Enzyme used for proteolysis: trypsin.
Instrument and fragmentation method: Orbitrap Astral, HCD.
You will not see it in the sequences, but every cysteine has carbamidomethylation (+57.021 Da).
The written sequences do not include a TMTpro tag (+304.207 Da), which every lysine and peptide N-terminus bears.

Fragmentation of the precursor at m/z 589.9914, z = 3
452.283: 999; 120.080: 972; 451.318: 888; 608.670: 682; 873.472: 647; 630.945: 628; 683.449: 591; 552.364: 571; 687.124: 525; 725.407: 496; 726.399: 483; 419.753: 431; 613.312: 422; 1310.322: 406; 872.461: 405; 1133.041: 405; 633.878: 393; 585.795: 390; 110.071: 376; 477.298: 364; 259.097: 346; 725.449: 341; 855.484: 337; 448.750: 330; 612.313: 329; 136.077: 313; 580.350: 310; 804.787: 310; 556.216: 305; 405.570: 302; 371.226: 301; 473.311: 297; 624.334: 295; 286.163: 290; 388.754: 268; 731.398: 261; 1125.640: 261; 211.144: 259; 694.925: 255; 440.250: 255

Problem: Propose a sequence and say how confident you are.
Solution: FCLFQSETK
Probability correct: 0.99
Lower-ranked matches: -

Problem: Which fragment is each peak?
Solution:
* 120.080 = Imm-F
* 448.750 = y(5)++
* 451.318 = y(1)
* 452.283 = b(1)
* 552.364 = y(2)
* 612.313 = b(2)
* 725.407 = b(3)
* 872.461 = b(4)

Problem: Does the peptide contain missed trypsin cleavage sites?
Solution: No missed sites.